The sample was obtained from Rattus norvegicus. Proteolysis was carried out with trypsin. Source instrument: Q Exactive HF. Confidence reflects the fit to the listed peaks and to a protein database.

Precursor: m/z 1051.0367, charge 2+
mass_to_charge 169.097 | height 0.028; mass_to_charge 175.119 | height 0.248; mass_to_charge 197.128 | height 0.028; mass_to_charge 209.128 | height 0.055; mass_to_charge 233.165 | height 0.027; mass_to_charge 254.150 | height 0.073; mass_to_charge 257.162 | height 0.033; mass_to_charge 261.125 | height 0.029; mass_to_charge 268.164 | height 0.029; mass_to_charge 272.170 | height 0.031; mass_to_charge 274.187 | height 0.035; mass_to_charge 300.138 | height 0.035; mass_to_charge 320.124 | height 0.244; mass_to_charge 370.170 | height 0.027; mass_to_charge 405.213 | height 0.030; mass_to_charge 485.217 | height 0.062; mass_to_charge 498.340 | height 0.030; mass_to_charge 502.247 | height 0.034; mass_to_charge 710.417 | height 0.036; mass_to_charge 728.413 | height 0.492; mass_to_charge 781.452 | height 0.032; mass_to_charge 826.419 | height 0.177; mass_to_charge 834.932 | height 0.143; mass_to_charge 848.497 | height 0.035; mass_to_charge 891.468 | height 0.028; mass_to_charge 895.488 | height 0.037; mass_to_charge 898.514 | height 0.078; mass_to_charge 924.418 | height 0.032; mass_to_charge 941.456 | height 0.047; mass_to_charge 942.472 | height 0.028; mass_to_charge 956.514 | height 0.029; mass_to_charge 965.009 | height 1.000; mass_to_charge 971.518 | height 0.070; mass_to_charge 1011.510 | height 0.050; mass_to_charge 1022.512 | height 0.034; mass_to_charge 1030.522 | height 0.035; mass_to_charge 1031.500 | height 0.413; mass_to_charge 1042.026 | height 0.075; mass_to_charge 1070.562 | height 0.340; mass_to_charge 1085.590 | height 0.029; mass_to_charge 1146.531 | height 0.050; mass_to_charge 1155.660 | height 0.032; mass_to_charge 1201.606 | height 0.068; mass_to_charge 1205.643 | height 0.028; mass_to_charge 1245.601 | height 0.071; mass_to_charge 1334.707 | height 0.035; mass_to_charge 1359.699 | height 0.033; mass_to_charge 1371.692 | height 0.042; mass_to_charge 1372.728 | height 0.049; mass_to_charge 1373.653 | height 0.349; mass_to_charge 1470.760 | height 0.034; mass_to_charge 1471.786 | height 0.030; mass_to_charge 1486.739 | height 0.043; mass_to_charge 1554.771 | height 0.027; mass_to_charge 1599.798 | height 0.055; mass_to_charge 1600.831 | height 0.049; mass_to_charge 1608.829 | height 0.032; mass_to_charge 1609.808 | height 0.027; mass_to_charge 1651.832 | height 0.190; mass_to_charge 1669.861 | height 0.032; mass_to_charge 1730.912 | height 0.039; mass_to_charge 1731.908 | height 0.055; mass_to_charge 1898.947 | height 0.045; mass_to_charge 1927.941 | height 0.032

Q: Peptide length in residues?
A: 18 residues in total.

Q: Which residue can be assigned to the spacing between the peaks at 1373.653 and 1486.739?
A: Difference 113.086, in line with leucine or isoleucine (L/I) (residue mass 113.084).

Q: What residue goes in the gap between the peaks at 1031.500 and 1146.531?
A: Measured gap 115.031 versus residue mass 115.027: a match to aspartate (D).

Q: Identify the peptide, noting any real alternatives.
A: GDFIPGLRVDGMDILC[+125.0477]VR
Estimated confidence: firm, 99%

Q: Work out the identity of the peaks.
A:
y1	175.119
y2-NH3	257.162
internal IPG	268.164
y2	274.187
b3	320.124
y3-NH3	485.217
y3	502.247
y5	728.413
y6-NH3	826.419
y14(2+)	834.932
y15(2+)	891.468
y16(2+)	965.009
y17(2+)	1022.512
y8	1031.500
prec-H2O(2+)	1042.026
b10	1070.562
y9	1146.531
y10	1245.601
b13	1373.653
b14	1486.739
y13-NH3	1554.771
y14-NH3	1651.832

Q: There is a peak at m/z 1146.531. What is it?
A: m/z 1146.531 corresponds to y9, i.e. the last 9 residues (DGMDILCVR), charge 1+.

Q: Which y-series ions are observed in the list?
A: y1, y2, y3, y5, y8, y9, y10, y14, y15, y16 and y17.